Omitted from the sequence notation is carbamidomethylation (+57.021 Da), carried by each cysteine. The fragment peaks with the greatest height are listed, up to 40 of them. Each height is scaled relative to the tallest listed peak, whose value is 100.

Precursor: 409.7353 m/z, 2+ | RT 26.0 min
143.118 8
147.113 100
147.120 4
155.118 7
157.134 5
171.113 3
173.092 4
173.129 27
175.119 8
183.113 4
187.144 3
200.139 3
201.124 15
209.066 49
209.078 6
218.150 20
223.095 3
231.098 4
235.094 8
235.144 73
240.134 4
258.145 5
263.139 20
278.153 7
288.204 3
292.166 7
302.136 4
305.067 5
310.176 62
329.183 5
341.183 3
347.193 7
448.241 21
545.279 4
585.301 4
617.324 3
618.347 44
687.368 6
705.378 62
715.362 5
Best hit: LSGITEAK - 0.99
Modifications: none
Elemental formula: C35H63N9O13
Explained intensity: 54%
Cleavages seen: 7 of 7
Organism: Mus musculus
Fragment matches: 143.12 -> internal GI-CO, 147.11 -> y1, 171.11 -> internal GI, 173.13 -> a2, 183.11 -> b2-H2O, 200.14 -> y2-H2O, 201.12 -> b2, 218.15 -> y2, 231.10 -> internal TE, 240.13 -> b3-H2O, 258.15 -> b3, 302.14 -> internal TEA, 329.18 -> y3-H2O, 347.19 -> y3, 448.24 -> y4, 618.35 -> y6, 687.37 -> y7-H2O, 705.38 -> y7

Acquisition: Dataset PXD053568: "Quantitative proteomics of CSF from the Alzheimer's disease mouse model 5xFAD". The sample was taken from Mus musculus. The sample: material: cerebrospinal fluid. Protein cleavage by trypsin. Which instrument and fragmentation? Q Exactive HF and HCD.